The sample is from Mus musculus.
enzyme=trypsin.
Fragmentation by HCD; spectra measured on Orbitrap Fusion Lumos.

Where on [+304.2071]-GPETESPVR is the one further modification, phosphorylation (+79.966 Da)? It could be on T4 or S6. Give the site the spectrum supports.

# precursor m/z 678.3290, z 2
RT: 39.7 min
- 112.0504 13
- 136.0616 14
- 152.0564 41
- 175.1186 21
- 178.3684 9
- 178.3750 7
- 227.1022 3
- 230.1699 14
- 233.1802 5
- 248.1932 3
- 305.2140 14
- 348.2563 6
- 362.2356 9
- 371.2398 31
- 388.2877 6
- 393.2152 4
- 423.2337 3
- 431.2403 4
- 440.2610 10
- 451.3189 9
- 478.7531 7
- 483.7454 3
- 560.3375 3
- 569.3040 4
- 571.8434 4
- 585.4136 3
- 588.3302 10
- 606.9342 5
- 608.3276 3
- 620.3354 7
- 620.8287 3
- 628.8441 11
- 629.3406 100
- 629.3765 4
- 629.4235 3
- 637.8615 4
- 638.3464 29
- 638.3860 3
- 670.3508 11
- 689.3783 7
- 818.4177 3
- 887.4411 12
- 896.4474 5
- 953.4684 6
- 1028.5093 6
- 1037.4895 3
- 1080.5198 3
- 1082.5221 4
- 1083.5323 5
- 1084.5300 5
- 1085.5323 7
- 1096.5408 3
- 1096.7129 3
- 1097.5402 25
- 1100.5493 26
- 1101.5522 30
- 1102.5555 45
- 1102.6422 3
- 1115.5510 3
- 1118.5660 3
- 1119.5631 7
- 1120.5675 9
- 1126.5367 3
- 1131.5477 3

The modification lies on S6, hence [+304.2071]-GPETES[+79.9663]PVR. b4 at 689.3783 and b5 at 818.4177 can be explained by S6 but not by T4.

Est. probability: 0.99
Annotated peaks:
175.1186  y1
305.2140  cleaved tag
362.2356  b1
371.2398  y3
440.2610  y4-H3PO4
560.3375  a3
569.3040  y5-H3PO4
588.3302  b3
629.3406  precursor-H3PO4++
670.3508  y6-H3PO4
689.3783  b4
818.4177  b5
887.4411  b6-H3PO4
896.4474  y8-H3PO4